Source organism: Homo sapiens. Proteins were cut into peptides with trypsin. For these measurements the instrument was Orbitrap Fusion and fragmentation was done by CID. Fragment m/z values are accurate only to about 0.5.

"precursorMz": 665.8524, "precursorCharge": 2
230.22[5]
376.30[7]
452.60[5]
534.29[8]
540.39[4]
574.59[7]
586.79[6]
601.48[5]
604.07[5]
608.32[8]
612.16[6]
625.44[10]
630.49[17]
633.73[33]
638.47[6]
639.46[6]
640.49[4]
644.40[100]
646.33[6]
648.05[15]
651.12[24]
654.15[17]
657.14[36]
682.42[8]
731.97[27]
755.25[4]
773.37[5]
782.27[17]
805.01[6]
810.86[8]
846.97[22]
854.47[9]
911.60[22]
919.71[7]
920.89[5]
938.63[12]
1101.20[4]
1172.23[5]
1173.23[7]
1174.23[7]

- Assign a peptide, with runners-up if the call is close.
  (+229.16)-YFQSVTSNR
Chance of being right: 0.99
Lower-ranked matches: -

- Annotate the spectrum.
  parent-H2O^2 at 657.14; y(8) at 938.63; b(5) at 854.47; y(3) at 376.30; y(6)-NH3 at 646.33; y(7)-H2O at 773.37; y(4)-H2O^2 at 230.22; b(2) at 540.39

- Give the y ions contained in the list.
  y3 and y8.

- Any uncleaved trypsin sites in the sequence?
  Count: 0.

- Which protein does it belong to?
  Syntaxin-5 (STX5, Q13190), residues 325 to 333.

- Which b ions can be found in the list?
  b2 and b5.